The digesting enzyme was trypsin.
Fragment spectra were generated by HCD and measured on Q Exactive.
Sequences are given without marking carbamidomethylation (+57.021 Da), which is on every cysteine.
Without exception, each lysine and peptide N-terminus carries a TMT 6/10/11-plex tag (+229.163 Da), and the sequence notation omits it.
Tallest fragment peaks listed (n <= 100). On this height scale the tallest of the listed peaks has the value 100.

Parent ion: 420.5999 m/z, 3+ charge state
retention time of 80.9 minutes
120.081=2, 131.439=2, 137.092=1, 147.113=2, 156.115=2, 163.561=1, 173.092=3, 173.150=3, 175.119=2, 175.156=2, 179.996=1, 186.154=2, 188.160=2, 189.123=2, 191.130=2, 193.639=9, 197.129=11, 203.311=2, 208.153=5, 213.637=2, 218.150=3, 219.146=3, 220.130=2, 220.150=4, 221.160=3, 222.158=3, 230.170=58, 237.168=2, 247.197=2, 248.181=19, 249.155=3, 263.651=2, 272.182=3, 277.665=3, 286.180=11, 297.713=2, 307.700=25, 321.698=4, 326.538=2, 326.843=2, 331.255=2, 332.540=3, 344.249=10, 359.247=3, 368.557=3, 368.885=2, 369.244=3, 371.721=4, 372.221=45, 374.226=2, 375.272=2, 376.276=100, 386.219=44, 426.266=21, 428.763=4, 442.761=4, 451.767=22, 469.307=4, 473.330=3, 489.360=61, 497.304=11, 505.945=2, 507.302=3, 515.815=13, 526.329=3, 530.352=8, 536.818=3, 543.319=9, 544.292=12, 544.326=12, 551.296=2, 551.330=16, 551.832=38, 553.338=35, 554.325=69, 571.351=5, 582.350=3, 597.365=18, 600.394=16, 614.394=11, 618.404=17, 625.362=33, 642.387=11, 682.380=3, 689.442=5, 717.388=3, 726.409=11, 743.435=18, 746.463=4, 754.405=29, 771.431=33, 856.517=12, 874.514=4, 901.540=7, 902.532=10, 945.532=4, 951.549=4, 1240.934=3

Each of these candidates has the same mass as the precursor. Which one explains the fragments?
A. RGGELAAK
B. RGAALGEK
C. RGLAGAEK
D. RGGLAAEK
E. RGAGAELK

Choice E, RGAGAELK. b and y ions with a match: 5 for A, 5 for B, 4 for C, 4 for D and 14 for E.

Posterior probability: 99%
Identified fragments:
| m/z | ion |
|---|---|
| 193.639 | b1 2+ |
| 213.637 | b2-NH3 2+ |
| 230.170 | whole tag |
| 249.155 | b3-NH3 2+ |
| 277.665 | b4-NH3 2+ |
| 286.180 | b4 2+ |
| 321.698 | b5 2+ |
| 359.247 | y1-NH3 |
| 376.276 | y1 |
| 386.219 | b6 2+ |
| 426.266 | b2-NH3 |
| 428.763 | y7-H2O 2+ |
| 442.761 | b7 2+ |
| 489.360 | y2 |
| 497.304 | b3-NH3 |
| 553.338 | b4-H2O |
| 554.325 | b4-NH3 |
| 571.351 | b4 |
| 600.394 | y3-H2O |
| 614.394 | a5 |
| 618.404 | y3 |
| 625.362 | b5-NH3 |
| 642.387 | b5 |
| 689.442 | y4 |
| 743.435 | a6 |
| 746.463 | y5 |
| 754.405 | b6-NH3 |
| 771.431 | b6 |
| 856.517 | y7-H2O |
| 874.514 | y7 |